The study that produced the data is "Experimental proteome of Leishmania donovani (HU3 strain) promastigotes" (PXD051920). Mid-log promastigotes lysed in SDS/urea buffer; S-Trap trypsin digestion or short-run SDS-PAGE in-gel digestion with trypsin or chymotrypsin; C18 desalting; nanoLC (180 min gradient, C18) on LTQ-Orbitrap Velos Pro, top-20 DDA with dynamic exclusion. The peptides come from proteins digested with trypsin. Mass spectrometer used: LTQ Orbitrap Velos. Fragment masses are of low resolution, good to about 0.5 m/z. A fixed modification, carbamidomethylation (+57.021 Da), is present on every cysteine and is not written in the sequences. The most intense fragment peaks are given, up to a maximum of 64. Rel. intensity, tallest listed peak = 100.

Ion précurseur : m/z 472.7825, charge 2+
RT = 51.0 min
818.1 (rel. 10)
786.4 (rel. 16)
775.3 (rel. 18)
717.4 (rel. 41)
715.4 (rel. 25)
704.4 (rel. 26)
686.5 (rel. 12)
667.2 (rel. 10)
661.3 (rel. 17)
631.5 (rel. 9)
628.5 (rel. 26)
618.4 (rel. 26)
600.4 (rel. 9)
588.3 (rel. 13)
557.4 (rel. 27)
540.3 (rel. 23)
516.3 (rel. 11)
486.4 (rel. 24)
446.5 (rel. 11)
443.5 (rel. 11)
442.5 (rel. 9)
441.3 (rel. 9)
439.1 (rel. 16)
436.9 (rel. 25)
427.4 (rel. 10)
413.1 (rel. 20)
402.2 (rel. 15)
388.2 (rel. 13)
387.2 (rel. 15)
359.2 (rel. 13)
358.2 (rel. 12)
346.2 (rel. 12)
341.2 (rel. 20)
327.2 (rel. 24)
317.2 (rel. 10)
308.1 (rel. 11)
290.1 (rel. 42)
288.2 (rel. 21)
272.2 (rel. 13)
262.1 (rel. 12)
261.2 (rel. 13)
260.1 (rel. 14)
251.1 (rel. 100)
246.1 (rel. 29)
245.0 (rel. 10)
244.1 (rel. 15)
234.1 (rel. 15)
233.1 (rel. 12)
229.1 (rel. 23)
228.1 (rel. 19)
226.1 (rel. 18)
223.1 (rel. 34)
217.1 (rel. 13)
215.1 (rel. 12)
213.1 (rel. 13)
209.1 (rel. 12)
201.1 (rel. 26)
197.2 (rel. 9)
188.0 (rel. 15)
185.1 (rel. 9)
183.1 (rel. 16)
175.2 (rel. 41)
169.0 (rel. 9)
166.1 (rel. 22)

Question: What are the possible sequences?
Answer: ASGTAAVVLR, probability 99%

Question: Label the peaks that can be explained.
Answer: y1 at 175.2, y2 at 288.2, b4 at 317.2, y3 at 387.2, b6-H2O at 441.3, y4 at 486.4, b7-H2O at 540.3, y5 at 557.4, y6 at 628.5, y8 at 786.4